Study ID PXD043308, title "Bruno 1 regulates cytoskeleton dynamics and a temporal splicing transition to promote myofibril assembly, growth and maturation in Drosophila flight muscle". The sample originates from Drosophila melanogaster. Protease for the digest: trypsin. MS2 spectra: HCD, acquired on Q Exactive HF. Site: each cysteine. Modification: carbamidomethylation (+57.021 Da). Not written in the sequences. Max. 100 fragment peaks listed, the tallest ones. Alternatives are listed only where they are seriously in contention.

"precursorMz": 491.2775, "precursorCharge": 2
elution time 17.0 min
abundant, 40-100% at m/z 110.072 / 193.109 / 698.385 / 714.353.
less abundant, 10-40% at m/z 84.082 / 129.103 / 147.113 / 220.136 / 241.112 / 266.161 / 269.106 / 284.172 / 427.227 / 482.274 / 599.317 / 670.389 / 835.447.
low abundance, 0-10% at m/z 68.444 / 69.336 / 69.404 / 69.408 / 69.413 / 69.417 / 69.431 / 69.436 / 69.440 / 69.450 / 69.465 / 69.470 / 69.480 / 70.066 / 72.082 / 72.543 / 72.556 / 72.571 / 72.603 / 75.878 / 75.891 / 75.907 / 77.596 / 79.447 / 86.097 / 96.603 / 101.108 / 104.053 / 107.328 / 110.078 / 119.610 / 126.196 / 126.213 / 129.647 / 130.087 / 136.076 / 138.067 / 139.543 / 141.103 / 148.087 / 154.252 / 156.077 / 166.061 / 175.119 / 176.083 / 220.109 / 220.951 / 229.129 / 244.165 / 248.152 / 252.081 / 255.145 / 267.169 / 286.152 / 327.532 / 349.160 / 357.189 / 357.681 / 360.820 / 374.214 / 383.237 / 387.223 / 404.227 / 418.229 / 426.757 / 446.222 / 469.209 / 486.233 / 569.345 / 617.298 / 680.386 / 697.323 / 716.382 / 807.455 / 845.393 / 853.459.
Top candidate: ERAELVHK, secure, 99%
Formula: C42H72N14O13
Monoisotopic mass: 980.5403 Da
Precursor mass error: +0.1 ppm
Share of listed intensity explained: 50%
Bond coverage: 7 of 7
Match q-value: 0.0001
From protein: alanine transaminase (Alat, Q9VYD9)
Position in protein: 467-474
Protein's organism: Drosophila melanogaster
Observed mass: 980.540 Da
Stretches of unproven order: none
Peak labels: 147.113: y1 | 284.172: y2 | 383.237: y3 | 426.757: y7++ | 286.152: b2 | 357.189: b3 | 486.233: b4 | 599.317: b5 | 698.385: b6 | 835.447: b7 | 418.229: b7++ | 129.103: y1-H2O | 130.087: y1-NH3 | 266.161: y2-H2O | 469.209: b4-NH3 | 670.389: a6 | 482.274: prec-H2O++ | 72.082: imm. V | 84.082: imm. K-NH3 | 86.097: imm. L/I | 101.108: imm. K | 110.072: imm. H
Another precursor seems to contribute: HMPNEQAR/2 at m/z 491.73, with 175.119: y1 | 269.106: b2 | 374.214: y3 | 617.298: y5 | 714.353: y6 | 845.393: y7